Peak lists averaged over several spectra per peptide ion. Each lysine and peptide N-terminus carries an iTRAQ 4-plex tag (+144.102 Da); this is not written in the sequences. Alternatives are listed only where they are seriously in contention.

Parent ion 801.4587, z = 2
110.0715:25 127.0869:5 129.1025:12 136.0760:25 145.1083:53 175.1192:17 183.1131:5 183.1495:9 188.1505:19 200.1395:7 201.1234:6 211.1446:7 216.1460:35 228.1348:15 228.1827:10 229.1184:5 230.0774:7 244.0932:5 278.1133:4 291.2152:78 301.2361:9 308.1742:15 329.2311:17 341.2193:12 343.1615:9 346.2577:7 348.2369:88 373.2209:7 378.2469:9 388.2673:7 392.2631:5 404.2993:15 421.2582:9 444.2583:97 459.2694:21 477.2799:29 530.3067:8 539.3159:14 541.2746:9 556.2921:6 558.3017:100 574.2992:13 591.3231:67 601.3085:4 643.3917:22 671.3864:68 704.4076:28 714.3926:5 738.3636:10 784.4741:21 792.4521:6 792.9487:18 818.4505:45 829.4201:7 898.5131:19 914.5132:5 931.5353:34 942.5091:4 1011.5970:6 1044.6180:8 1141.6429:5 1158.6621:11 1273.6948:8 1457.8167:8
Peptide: ALDNLLNINEGK
Confidence in the match: firm, 99%
PTMs: only the fixed ones | Elemental formula: C64[13C]6H120N18[15N]2O22 | Theoretical neutral mass: 1600.9028 Da | Share of listed intensity explained: 80% | Order not fixed by the main ion series: none
What each peak is: y1 at 291.22; y2 at 348.24; y3 at 477.28; y4 at 591.32; y5 at 704.41; y6 at 818.45; y7 at 931.54; y8 at 1044.62; y9 at 1158.66; y10 at 1273.69; b1 at 216.15; b2 at 329.23; b3 at 444.26; b4 at 558.30; b5 at 671.39; b6 at 784.47; b7 at 898.51; b8 at 1011.60; y3-H2O at 459.27; y4-NH3 at 574.30; y7-NH3 at 914.51; y9-NH3 at 1141.64; b4-NH3 at 541.27; a1 at 188.15; a2 at 301.24; a4 at 530.31; a5 at 643.39; precursor-H2O^2 at 792.45; precursor-NH3^2 at 792.95; int(NL-CO) at 200.14; int(LD-CO) at 201.12; int(NL) at 228.13; int(LD) at 229.12; int(DN) at 230.08; int(NE) at 244.09; int(NLL) at 341.22; int(LDN) at 343.16; cleaved tag at 145.11

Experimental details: Material from Plasmodium falciparum was analysed. The fragments were produced by HCD.